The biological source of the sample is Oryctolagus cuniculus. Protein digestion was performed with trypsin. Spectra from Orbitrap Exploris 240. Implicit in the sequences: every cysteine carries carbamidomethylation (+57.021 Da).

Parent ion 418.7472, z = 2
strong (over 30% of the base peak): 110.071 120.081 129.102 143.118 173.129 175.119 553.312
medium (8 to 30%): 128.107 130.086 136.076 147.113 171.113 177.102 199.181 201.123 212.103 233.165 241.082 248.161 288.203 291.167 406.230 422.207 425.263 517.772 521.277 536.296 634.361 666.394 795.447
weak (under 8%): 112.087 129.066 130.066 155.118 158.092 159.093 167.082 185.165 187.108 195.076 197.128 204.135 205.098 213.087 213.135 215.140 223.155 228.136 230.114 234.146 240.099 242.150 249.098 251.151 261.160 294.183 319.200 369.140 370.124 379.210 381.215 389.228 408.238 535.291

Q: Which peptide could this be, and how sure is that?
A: GLLFSATK [confident, 99%]

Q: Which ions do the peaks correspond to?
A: 120.08: immonium F, 143.12: a2+, 129.10: y1-H2O+, 147.11: y1+, 130.09: y1-NH3+, 406.23: y4+, 248.16: y2+, 171.11: b2+, 535.29: y5-H2O+, 319.20: y3+
Probable co-eluting peptide: GFLVMGSK (2+, m/z 419.73): 205.10: b2+, 234.15: y2+, 291.17: y3+, 422.21: y4+, 521.28: y5+, 634.36: y6+